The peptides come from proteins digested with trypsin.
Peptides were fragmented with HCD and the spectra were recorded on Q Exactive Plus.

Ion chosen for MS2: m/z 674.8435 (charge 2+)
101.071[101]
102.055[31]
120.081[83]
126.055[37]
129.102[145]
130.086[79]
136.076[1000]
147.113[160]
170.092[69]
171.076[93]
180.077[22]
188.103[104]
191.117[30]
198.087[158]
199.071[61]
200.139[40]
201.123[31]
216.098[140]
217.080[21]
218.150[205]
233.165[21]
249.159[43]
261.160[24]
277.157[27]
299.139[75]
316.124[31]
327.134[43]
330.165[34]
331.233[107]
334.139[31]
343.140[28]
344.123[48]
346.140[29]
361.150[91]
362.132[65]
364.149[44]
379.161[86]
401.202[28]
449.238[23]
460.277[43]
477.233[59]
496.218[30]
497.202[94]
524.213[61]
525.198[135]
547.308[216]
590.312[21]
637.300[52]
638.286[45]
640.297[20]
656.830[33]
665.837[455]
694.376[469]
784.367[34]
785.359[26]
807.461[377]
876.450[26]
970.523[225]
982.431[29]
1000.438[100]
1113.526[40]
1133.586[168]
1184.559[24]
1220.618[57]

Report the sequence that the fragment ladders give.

The precursor ion (m/z 674.8435, charge 2+) has a neutral mass of 1347.672 Da.

Starting from water plus a proton (19.018), the y series reads from the C-terminus:
y1 147.113: +128.095 = K
y2 218.150: +71.037 = A
y3 331.233: +113.083 = L/I
y4 460.277: +129.044 = E
y5 547.308: +87.031 = S
y6 694.376: +147.068 = F
y7 807.461: +113.085 = L/I
y8 970.523: +163.062 = Y
y9 1133.586: +163.063 = Y
y10 1220.618: +87.032 = S
The last y ion falls 128.06 short of MH+, which corresponds to Q

From the N-terminus, the b series, with one proton (1.007) as its origin:
b2 216.098: +215.091 = a gap that fits N + T, or Q + S (order open)
b3 379.161: +163.063 = Y

The match is the peptide QSYYLFSEIAK. Its calculated mass is 1347.671 Da. Telling L from I takes more than these masses.

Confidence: secure, 99%
Matched peaks: 136.076 -> imm(Y), 694.376 -> y_6, 665.837 -> precursor-H2O++, 807.461 -> y_7, 970.523 -> y_8, 547.308 -> y_5, 218.150 -> y_2, 1133.586 -> y_9, 147.113 -> y_1, 198.087 -> b_2-H2O, 129.102 -> y_1-H2O, 216.098 -> b_2, 525.198 -> b_4-NH3, 331.233 -> y_3, 188.103 -> a_2, 101.071 -> a_1, 1000.438 -> b_8-H2O, 361.150 -> b_3-H2O, 379.161 -> b_3, 120.081 -> imm(F), 130.086 -> y_1-NH3, 299.139 -> internal YY-CO, 362.132 -> b_3-NH3, 524.213 -> b_4-H2O, 199.071 -> b_2-NH3, 477.233 -> internal LFSE, 1220.618 -> y_10, 637.300 -> b_5-H2O, 638.286 -> b_5-NH3, 364.149 -> internal FSE, 460.277 -> y_4, 327.134 -> internal YY, 249.159 -> internal YL-CO, 1113.526 -> b_9-H2O, 200.139 -> y_2-H2O, 330.165 -> internal SEI, 784.367 -> b_6-H2O, 201.123 -> y_2-NH3, 102.055 -> imm(E), 346.140 -> internal FSE-H2O, 401.202 -> internal SEIA, 277.157 -> internal YL, 1184.559 -> b_10-H2O, 261.160 -> internal LF, 217.080 -> internal SE, 233.165 -> internal LF-CO